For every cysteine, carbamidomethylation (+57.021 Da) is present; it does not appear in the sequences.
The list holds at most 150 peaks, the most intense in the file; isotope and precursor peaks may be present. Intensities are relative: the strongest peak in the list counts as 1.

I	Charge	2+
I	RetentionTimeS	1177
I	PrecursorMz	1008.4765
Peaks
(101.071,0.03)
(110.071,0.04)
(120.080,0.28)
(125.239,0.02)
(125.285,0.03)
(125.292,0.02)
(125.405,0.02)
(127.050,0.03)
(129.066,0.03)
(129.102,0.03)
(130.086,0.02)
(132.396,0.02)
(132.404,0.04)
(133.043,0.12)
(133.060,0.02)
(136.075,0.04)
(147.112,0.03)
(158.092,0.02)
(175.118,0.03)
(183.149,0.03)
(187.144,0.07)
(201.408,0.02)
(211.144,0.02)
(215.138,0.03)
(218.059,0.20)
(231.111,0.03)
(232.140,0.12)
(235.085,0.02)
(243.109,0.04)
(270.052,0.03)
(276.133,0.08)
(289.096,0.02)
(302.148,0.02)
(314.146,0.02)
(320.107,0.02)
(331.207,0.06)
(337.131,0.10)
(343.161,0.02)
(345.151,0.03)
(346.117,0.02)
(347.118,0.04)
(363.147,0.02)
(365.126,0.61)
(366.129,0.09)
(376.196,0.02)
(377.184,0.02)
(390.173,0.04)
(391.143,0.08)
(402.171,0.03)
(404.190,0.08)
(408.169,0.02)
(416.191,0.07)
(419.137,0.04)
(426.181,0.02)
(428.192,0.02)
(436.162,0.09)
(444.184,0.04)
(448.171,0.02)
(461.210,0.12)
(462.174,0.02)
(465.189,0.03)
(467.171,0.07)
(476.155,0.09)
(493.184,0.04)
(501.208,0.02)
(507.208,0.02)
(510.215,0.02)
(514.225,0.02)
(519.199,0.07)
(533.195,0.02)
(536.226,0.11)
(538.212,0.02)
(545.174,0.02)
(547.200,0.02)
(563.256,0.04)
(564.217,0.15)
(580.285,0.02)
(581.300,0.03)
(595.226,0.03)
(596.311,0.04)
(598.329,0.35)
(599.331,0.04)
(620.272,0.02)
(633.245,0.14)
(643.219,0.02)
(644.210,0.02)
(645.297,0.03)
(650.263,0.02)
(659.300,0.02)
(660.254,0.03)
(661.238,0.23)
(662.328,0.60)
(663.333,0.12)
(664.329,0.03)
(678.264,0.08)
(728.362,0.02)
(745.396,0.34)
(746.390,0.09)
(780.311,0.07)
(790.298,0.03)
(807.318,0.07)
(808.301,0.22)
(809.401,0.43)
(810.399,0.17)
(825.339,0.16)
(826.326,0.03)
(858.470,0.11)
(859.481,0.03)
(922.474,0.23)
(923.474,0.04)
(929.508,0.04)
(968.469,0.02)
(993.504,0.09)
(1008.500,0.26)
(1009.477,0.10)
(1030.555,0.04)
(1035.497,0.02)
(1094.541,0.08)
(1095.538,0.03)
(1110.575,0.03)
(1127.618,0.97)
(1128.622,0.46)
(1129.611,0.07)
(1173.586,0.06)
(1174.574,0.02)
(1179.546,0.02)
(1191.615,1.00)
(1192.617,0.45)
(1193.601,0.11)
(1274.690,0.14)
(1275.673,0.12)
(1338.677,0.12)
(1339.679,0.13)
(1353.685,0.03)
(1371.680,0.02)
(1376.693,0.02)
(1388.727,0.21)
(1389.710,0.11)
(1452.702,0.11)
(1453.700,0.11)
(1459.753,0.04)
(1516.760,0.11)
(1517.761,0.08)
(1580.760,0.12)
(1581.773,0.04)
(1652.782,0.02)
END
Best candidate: CGFAGANFPTAIFPSM(+15.99)VGR
Confidence: 99%
PTMs: oxidation on M16; Formula: C90H134N24O25S2; Precursor error: -0.4 ppm; Share of listed intensity explained: 70%; Protein: Actin-related protein 2 (arpB, O96621); Location: 18-36; Observed mass: 2014.938 Da; Stretches of unproven order: C1-G2, P9-T10, P14-M16
Peak labels:
101.071 → AG-CO internal
120.080 → F immonium
129.066 → AG internal
133.043 → a1
158.092 → y1-NH3
175.118 → y1
218.059 → b2
232.140 → y2
243.109 → GAN internal
276.133 → GFA internal
314.146 → AGAN internal
331.207 → y3
337.131 → a3
347.118 → b3-H2O
365.126 → b3
366.129 → b3 isotope
390.173 → GANF internal
408.169 → a4
436.162 → b4
461.210 → y4-NH3
465.189 → a5
493.184 → b5
536.226 → a6
564.217 → b6
596.311 → y11++
598.329 → y6-CH4SO
599.331 → y6-CH4SO isotope
645.297 → y6-NH3
660.254 → b7-H2O
661.238 → b7-NH3
662.328 → y6
663.333 → y6 isotope
678.264 → b7
745.396 → y7-CH4SO
807.318 → b8-H2O
808.301 → b8-NH3
809.401 → y7
810.399 → y7 isotope
825.339 → b8
922.474 → y8
923.474 → y8 isotope
993.504 → y9
1127.618 → y11-CH4SO
1128.622 → y11-CH4SO isotope
1173.586 → y11-H2O
1174.574 → y11-NH3
1191.615 → y11
1192.617 → y11 isotope
1274.690 → y12-CH4SO
1338.677 → y12
1339.679 → y12 isotope
1388.727 → y13-CH4SO
1580.760 → y15
1581.773 → y15 isotope

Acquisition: Organisms in this study: Dictyostelium discoideum and Salmonella enterica subsp. enterica serovar Typhimurium str. 14028S. Sample conditions: fraction: gel slice 6. The digesting enzyme was trypsin. Setup: Q Exactive, HCD.